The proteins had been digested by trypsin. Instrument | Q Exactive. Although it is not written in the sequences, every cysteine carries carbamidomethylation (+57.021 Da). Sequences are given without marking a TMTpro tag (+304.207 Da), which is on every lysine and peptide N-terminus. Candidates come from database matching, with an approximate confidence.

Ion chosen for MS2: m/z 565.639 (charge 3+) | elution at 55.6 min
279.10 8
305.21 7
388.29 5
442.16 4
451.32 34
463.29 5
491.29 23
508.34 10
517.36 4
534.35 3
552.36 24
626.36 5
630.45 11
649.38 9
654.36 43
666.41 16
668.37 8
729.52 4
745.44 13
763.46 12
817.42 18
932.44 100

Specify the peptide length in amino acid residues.
The peptide has 8 residues.

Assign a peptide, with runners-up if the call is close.
WYYDPNTK
Assignment confidence: 99%
Could also be: none found

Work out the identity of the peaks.
y1 (451.32) | y2 (552.36) | y3 (666.41) | y4 (763.46) | b1 (491.29) | b2 (654.36) | b3 (817.42) | b4 (932.44) | y2-H2O (534.35) | y3-NH3 (649.38) | y4-H2O (745.44) | a1 (463.29) | a2 (626.36) | whole tag (305.21)

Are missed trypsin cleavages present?
None present.